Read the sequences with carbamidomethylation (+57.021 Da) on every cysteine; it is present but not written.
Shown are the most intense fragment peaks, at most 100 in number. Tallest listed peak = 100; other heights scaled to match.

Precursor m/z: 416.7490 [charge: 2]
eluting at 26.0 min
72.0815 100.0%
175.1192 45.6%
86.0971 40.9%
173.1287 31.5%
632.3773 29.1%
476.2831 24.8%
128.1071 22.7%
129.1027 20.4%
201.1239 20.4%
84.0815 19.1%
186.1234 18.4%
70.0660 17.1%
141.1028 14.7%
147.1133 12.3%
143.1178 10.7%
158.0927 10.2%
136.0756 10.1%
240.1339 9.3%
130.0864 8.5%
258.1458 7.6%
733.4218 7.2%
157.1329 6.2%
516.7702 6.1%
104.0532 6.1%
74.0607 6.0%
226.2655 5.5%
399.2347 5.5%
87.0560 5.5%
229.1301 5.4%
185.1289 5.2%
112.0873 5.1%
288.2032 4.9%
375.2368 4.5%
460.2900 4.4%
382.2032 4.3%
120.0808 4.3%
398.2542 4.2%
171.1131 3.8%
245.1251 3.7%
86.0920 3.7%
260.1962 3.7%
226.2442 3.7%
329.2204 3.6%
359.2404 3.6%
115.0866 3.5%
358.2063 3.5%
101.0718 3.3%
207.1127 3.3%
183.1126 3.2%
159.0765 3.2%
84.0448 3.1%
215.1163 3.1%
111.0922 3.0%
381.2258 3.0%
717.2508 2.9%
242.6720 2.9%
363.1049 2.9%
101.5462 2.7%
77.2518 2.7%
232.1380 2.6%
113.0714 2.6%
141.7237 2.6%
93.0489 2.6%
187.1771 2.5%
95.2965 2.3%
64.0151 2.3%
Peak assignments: 175.1192 y1+ +R, 375.2368 y3+ +LS, 476.2831 y4+ +T, 632.3773 y6+ +GV, 733.4218 y7+ +T, 201.1239 b2+ +VT, 258.1458 b3+ +G, 158.0927 y1-NH3+, 245.1251 y2-NH3+, 358.2063 y3-NH3+, 183.1126 b2-H2O+, 240.1339 b3-H2O+, 173.1287 a2+, 159.0765 internal-TG, 72.0815 immonium V, 74.0607 immonium T, 86.0971 immonium L/I, 112.0873 immonium R-NH3
Possible peptides:
1) VTGVTLSR: 99%
PTMs: none
Formula: C35H65N11O12
Error: +2.4 ppm
Cleavages seen: 6 of 7
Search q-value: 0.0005
Species: Streptomyces peucetius

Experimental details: Species sampled: Streptomyces peucetius subsp. caesius. Proteins were proteolysed with trypsin. Peptides were fragmented with HCD and the spectra were recorded on Q Exactive HF.